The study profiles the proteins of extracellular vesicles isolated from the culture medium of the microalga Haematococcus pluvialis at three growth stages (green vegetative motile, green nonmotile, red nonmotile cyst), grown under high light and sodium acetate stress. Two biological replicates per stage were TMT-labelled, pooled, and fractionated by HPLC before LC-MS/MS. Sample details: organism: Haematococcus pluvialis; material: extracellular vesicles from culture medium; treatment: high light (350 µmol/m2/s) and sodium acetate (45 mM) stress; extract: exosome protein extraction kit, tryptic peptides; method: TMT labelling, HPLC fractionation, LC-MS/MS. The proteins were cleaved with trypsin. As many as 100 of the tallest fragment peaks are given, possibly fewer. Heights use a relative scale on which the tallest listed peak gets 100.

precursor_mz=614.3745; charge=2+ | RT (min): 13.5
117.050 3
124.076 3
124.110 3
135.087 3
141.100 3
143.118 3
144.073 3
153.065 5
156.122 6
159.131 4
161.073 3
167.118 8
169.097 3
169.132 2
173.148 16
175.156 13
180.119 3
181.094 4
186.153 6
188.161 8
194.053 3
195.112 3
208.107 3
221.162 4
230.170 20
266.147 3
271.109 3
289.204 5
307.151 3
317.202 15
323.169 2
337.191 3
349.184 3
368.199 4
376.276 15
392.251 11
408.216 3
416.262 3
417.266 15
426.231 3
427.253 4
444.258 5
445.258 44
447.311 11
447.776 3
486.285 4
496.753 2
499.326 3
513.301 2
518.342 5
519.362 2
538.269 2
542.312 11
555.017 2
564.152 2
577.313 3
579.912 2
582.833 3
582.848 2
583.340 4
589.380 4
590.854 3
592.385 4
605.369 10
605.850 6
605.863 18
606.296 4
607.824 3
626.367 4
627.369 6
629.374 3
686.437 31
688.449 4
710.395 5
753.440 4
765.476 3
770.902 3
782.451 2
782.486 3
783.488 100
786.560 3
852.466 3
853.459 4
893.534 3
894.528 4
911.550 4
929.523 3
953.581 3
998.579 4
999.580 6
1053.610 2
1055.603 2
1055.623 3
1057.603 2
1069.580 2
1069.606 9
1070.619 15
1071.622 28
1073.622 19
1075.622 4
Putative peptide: (tmt)-SQPPAAAK(tmt)
How sure: 99%
PTMs: a TMT 6/10/11-plex tag on the N-terminus and a TMT 6/10/11-plex tag on K8; Formula: C49[13C]8H96N12[15N]2O15; Mass error: -3.6 ppm; Matched intensity: 52%; Cleavages seen: 7 of 7; Precursor neutral mass: 1226.734 Da; Cleavage: one end was not made by the enzyme
Ions assigned:
141.100: PA-28 internal
167.118: PP-28 internal
169.097: PA internal
195.112: PP internal
230.170: intact tag
266.147: PPA internal
289.204: a1
317.202: b1
323.169: QPP internal
376.276: y1
392.251: y6^2
417.266: a2
427.253: b2-18
445.258: b2
447.311: y2
518.342: y3
542.312: b3
589.380: y4
605.369: parent-18^2
605.863: parent-17^2
686.437: y5
710.395: b5
783.488: y6
852.466: b7
894.528: y7-17
911.550: y7